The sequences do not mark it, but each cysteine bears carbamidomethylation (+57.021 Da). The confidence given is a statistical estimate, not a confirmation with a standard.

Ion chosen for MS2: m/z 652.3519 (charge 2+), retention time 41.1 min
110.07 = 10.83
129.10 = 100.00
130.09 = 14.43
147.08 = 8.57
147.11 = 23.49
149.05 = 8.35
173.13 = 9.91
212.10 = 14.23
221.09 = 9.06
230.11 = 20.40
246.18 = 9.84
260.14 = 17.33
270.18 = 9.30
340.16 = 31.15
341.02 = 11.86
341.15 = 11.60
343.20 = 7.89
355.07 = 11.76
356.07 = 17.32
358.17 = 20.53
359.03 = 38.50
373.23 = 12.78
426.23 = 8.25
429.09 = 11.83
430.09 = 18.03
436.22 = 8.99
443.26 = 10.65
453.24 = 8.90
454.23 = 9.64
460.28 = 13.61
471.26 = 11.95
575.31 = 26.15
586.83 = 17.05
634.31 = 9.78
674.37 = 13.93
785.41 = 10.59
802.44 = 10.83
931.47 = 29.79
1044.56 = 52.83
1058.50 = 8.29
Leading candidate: MKLEQVN[+0.9840]DVVK [secure]
Modified residues: deamidation on N7
Precursor mass error: +3.0 ppm
Bonds covered: 9 of 10
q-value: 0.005
Species: Danio rerio
Observed mass: 1302.689 Da
Fragment assignments:
129.10,y1-H2O
130.09,y1-NH3
147.11,y1
246.18,y2
260.14,b2
373.23,b3
460.28,y4
575.31,y5
586.83,y10++
674.37,y6
785.41,y7-NH3
802.44,y7
931.47,y8
1044.56,y9
1058.50,b9

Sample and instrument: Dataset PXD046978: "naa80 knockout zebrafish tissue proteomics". The sample was obtained from Danio rerio. Experimental condition: material: gut; genotype: wild type. Protease for the digest: trypsin. Data were collected with HCD fragmentation on Orbitrap Exploris 480.